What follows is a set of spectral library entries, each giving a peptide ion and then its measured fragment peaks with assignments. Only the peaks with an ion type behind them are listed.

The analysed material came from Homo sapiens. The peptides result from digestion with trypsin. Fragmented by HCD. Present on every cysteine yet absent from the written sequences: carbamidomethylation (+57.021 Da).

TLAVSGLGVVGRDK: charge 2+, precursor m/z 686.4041
129.1023 <22> [y1-H2O]
130.0869 <11> [y1-NH3]
143.1185 <12> [internal-AV-CO]
147.1130 <18> [y1]
171.1135 <4> [internal-AV]
187.1441 <58> [a2]
197.1297 <11> [b2-H2O]
215.1392 <68> [b2]
244.1295 <6> [y2-H2O]
258.1463 <5> [internal-AVS]
268.1679 <3> [b3-H2O]
286.1762 <77> [b3]
357.2514 <10> [a4]
385.2465 <11> [b4]
475.2616 <13> [y4]
494.2857 <7> [y10^2]
511.2936 <7> [b6-H2O]
543.8165 <11> [y11^2]
574.3309 <18> [y5]
579.3335 <21> [y12^2]
635.8713 <6> [y13^2]
642.3853 <3> [b7]
673.4018 <10> [y6]
677.8882 <8> [prec-NH3^2]
730.4223 <50> [y7]
843.5092 <11> [y8]
900.5285 <38> [y9]
969.5568 <4> [y10-H2O]
970.5451 <4> [y10-NH3]
987.5599 <100> [y10]
1086.6328 <31> [y11]
1157.6605 <37> [y12]
Est. probability: 99%